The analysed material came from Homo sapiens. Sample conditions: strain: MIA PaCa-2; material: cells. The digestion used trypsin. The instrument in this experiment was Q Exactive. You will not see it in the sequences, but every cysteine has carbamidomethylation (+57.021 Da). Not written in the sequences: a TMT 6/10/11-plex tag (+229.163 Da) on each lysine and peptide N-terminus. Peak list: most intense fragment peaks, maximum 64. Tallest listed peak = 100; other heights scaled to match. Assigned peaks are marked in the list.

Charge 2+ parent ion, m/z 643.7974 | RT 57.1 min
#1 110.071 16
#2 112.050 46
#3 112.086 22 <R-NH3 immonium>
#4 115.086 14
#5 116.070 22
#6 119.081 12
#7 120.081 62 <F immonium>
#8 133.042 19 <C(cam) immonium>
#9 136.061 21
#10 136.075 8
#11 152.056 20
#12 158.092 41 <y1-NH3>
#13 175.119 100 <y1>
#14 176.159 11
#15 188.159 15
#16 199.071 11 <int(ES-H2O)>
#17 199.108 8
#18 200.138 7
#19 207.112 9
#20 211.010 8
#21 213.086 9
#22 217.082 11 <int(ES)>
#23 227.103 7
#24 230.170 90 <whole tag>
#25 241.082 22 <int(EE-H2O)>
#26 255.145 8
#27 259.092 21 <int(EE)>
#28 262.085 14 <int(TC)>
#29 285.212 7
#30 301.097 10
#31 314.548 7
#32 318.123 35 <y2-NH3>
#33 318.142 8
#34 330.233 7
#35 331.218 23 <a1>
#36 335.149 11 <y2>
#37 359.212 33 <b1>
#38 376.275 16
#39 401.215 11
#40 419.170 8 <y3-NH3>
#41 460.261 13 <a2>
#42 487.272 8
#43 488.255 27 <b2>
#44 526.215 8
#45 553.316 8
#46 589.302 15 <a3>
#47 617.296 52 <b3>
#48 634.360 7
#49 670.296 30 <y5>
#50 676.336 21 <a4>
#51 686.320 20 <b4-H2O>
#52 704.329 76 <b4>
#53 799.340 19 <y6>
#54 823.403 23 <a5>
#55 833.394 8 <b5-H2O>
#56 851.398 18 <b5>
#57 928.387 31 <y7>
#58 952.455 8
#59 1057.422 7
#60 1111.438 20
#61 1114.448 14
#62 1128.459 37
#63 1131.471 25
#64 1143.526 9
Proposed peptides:
- EEESFTCR	0.99
Precursor error: -0.7 ppm
Share of listed intensity explained: 66%
Species: Homo sapiens
Residues whose order the peaks leave open: none